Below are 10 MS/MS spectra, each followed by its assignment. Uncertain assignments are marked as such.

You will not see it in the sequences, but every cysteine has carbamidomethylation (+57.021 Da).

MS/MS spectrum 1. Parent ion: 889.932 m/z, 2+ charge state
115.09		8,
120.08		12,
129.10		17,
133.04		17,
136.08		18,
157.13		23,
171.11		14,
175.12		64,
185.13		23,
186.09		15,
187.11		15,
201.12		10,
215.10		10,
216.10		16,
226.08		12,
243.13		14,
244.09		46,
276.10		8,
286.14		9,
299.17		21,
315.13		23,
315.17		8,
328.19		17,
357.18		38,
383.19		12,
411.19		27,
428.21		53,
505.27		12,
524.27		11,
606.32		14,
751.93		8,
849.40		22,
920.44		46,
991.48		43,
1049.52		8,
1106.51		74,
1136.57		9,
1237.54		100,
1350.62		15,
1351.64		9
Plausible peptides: {"LANELMDAANETGSSVR selected as M+1": "90%"}
Mods: none
Protein: Small ribosomal subunit protein uS7 (rpsG, Q31PV3)
Order taken from the database: L1-A2, N10-E11, G13-V16
Fragment annotation: 157.13 [a2], 175.12 [y1], 185.13 [b2], 186.09 [internal AN], 187.11 [internal SV], 216.10 [internal NE-CO], 226.08 [internal NE-H2O], 243.13 [internal EL], 244.09 [internal NE], 299.17 [b3], 315.13 [internal ANE], 357.18 [internal NEL], 411.19 [b4-NH3], 428.21 [b4], 505.27 [y5], 524.27 [b5-NH3], 606.32 [y6], 849.40 [y8], 920.44 [y9], 991.48 [y10], 1106.51 [y11], 1237.54 [y12], 1350.62 [y13]

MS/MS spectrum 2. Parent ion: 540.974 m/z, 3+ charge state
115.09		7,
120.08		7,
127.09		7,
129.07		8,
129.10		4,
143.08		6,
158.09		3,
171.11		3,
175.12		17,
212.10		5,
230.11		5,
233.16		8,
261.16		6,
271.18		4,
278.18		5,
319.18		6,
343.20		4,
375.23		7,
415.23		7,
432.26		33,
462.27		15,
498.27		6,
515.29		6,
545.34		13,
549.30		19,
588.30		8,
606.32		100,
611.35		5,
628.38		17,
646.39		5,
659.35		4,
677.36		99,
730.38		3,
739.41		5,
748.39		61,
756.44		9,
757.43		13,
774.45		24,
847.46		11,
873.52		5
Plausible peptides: {"IFK(+43.01)LTQVAAGSSSIR": "90%"}
Mods: carbamylation on K3
Protein: Phycobiliprotein ApcE (apcE, P28035)
Order taken from the database: I1-F2, S13-I14
Fragment annotation: 115.09 [internal AA-CO], 120.08 [F immonium], 129.07 [internal AG], 143.08 [internal AA], 158.09 [y1-NH3], 171.11 [internal VA], 175.12 [y1], 212.10 [internal TQ-H2O], 230.11 [internal TQ], 233.16 [a2], 261.16 [b2], 271.18 [y2-NH3], 319.18 [internal FK(+43.01)], 343.20 [internal LTQ], 375.23 [y3], 415.23 [b3-NH3], 432.26 [b3], 462.27 [y4], 545.34 [b4], 549.30 [y5], 588.30 [y6-H2O], 606.32 [y6], 628.38 [b5-H2O], 646.39 [b5], 659.35 [y7-H2O], 677.36 [y7], 730.38 [y8-H2O], 748.39 [y8], 756.44 [b6-H2O], 757.43 [b6-NH3], 774.45 [b6], 847.46 [y9], 873.52 [b7]

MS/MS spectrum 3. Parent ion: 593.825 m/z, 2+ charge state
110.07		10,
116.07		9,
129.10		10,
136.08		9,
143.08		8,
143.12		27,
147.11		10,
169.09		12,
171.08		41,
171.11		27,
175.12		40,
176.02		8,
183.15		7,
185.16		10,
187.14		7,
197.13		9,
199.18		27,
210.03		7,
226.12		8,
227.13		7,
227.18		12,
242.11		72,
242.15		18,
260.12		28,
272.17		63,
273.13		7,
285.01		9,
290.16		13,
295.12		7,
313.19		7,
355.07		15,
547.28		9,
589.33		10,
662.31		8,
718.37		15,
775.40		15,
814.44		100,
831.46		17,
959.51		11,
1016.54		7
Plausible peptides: {"VAAAVLDASVDR": "90%"}
Mods: none
Order taken from the database: V1-A2, A8-D11
Fragment annotation: 143.12 [a2], 171.11 [b2], 175.12 [y1], 242.15 [b3], 313.19 [b4], 547.28 [y5], 662.31 [y6], 775.40 [y7], 1016.54 [y10]

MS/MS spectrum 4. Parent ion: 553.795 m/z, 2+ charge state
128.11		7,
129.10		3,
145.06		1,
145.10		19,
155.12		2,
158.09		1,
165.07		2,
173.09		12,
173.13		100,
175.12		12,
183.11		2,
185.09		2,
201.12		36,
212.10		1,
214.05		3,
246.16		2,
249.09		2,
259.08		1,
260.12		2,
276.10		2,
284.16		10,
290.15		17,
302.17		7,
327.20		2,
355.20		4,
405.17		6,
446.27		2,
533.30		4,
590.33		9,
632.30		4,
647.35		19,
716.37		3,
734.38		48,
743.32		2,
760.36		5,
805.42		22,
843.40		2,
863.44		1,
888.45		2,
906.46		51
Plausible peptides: {"TVTASGGSSLAR": "99%"}
Mods: none
Protein: Phycobiliprotein ApcE (apcE, P28035)
Order taken from the database: T1-V2, S9-L10
Fragment annotation: 145.06 [internal SG], 145.10 [internal TA-CO], 158.09 [y1-NH3], 173.09 [internal TA], 173.13 [a2], 175.12 [y1], 183.11 [b2-H2O], 201.12 [b2], 246.16 [y2], 260.12 [internal TAS], 284.16 [b3-H2O], 302.17 [b3], 355.20 [b4-H2O], 446.27 [y4], 533.30 [y5], 590.33 [y6], 647.35 [y7], 716.37 [y8-H2O], 734.38 [y8], 805.42 [y9], 888.45 [y10-H2O], 906.46 [y10]

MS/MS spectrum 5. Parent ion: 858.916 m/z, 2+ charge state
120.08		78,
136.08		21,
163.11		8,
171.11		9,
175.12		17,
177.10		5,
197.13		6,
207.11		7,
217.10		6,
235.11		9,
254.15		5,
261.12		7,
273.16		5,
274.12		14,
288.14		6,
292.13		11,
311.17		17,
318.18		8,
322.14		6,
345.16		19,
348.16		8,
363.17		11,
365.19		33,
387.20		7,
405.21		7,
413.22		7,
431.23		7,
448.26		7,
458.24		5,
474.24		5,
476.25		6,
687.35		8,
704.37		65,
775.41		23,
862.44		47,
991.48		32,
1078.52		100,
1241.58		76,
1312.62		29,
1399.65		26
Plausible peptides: {"LGFSAYSESAPLEW(+3.99)R": "90%"}
Mods: oxidation to kynurenine on W14
Order taken from the database: L1-G2, P11-E13
Fragment annotation: 120.08 [F immonium], 136.08 [Y immonium], 171.11 [b2], 175.12 [y1], 207.11 [internal FS-CO], 217.10 [internal FS-H2O], 235.11 [internal FS], 274.12 [internal GFS-H2O], 292.13 [internal GFS], 318.18 [b3], 322.14 [internal SAY], 348.16 [y2-NH3], 363.17 [internal GFSA], 365.19 [y2], 387.20 [b4-H2O], 405.21 [b4], 448.26 [a5], 458.24 [b5-H2O], 476.25 [b5], 687.35 [y5-NH3], 704.37 [y5], 775.41 [y6], 862.44 [y7], 991.48 [y8], 1078.52 [y9], 1241.58 [y10], 1312.62 [y11], 1399.65 [y12]

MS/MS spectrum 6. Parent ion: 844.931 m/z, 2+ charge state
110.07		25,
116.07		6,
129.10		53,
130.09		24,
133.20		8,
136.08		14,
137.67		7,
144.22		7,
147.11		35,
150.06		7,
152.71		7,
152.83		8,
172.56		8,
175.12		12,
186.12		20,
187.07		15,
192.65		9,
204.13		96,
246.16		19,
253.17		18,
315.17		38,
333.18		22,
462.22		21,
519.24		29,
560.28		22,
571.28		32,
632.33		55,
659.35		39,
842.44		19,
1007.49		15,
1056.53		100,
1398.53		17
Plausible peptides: {"LREGDTAVVDIGEEGK selected as M+1": "99%"}
Mods: none
Order taken from the database: L1-D5, T6-V8, V9-D10
Fragment annotation: 129.10 [y1-H2O], 130.09 [y1-NH3], 147.11 [y1], 186.12 [y2-H2O], 187.07 [internal EG], 204.13 [y2], 253.17 [b2-NH3], 315.17 [y3-H2O], 333.18 [y3], 462.22 [y4], 519.24 [y5], 571.28 [b5], 632.33 [y6], 842.44 [b8], 1056.53 [b10]

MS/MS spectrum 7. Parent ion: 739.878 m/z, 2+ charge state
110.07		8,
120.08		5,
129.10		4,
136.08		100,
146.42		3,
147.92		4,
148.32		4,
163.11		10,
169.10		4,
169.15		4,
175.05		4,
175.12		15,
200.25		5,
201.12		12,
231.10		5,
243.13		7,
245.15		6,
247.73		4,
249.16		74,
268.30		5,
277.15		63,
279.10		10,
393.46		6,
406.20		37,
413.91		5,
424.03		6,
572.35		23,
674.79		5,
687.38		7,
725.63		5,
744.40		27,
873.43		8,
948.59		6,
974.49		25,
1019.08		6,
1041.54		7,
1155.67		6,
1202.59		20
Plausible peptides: {"YLEVTEGN(+0.98)GILNR": "98%"}
Mods: deamidation on N8
Protein: HNH nuclease domain-containing protein (Synpcc7942_2307, Q31KT2)
Order taken from the database: Y1-L2, G9-N12
Fragment annotation: 136.08 [Y immonium], 175.12 [y1], 201.12 [internal VT], 231.10 [internal TE], 243.13 [internal LE], 249.16 [a2], 277.15 [b2], 406.20 [b3], 572.35 [y5], 687.38 [y6], 744.40 [y7], 873.43 [y8], 974.49 [y9], 1202.59 [y11]

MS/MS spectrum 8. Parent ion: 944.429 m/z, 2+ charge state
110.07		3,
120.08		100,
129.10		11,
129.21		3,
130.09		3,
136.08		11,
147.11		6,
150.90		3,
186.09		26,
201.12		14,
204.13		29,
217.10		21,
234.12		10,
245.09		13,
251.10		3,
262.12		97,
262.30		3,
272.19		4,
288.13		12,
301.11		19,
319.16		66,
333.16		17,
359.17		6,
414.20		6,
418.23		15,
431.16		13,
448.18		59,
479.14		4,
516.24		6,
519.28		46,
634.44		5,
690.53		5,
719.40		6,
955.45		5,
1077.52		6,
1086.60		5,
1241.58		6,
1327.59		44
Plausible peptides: {"FNADISYDENSITVN(+0.98)GK": "90%"}
Mods: deamidation on N15
Order taken from the database: F1-N2, S6-Y7, D8-N10, S11-I12
Fragment annotation: 120.08 [F immonium], 129.10 [y1-H2O], 130.09 [y1-NH3], 136.08 [Y immonium], 147.11 [y1], 186.09 [internal NA], 201.12 [internal IS], 204.13 [y2], 234.12 [a2], 245.09 [b2-NH3], 251.10 [internal SY], 262.12 [b2], 301.11 [internal NAD], 319.16 [y3], 333.16 [b3], 414.20 [internal NADI], 418.23 [y4], 431.16 [b4-NH3], 448.18 [b4], 519.28 [y5], 719.40 [y7], 1077.52 [y10], 1327.59 [y12]

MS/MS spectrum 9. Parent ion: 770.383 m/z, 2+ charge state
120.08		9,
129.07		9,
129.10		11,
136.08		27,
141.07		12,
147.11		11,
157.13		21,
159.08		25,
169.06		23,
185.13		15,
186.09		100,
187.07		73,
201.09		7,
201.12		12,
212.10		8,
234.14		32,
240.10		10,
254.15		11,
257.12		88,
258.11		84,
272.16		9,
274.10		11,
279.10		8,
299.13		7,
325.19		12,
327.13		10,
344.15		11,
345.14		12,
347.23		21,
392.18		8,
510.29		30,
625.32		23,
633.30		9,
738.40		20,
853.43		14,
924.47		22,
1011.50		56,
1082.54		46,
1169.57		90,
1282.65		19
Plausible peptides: {"GQALSASADIDYLSK selected as M+1": "65%", "GQ(+0.98)ALSASADIDYLSK": "20%"}
Protein: Phycobilisome rod-core linker polypeptide (Synpcc7942_2030, Q31LK9)
Fragment annotation (best match): 129.10 [y1-H2O], 136.08 [Y immonium], 141.07 [internal SA-H2O], 147.11 [y1], 157.13 [internal AL-CO], 159.08 [internal SA], 169.06 [b2-NH3], 185.13 [internal AL], 186.09 [b2], 187.07 [internal AD], 201.12 [internal LS], 234.14 [y2], 240.10 [b3-NH3], 254.15 [internal ALS-H2O], 257.12 [b3], 272.16 [internal ALS], 274.10 [internal SAD], 279.10 [internal DY], 345.14 [internal ASAD], 347.23 [y3], 392.18 [internal IDY], 510.29 [y4], 625.32 [y5], 738.40 [y6], 853.43 [y7], 924.47 [y8], 1011.50 [y9], 1082.54 [y10], 1169.57 [y11], 1282.65 [y12]

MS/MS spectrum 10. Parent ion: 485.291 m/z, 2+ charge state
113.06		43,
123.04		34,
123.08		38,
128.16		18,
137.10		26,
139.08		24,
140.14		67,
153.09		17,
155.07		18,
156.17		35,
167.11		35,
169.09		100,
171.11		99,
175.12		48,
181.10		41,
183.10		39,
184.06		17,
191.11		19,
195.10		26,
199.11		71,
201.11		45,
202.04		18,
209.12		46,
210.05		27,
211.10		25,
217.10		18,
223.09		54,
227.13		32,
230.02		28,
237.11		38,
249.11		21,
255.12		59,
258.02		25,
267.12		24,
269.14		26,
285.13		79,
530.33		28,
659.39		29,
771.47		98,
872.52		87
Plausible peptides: {"PTIQQ(+0.98)LIR": "90%"}
Mods: deamidation on Q5
Protein: Small ribosomal subunit protein uS12 (rpsL, P63200)
Order taken from the database: I3-Q4, Q5-I7
Fragment annotation: 171.11 [a2], 175.12 [y1], 181.10 [b2-H2O], 199.11 [b2], 530.33 [y4], 771.47 [y6], 872.52 [y7]

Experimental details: The sample was obtained from Synechococcus elongatus PCC 7942 = FACHB-805. Proteins were subjected to digestion with trypsin. Spectra from Q Exactive. Note that fragments of known charge are reported as if singly charged.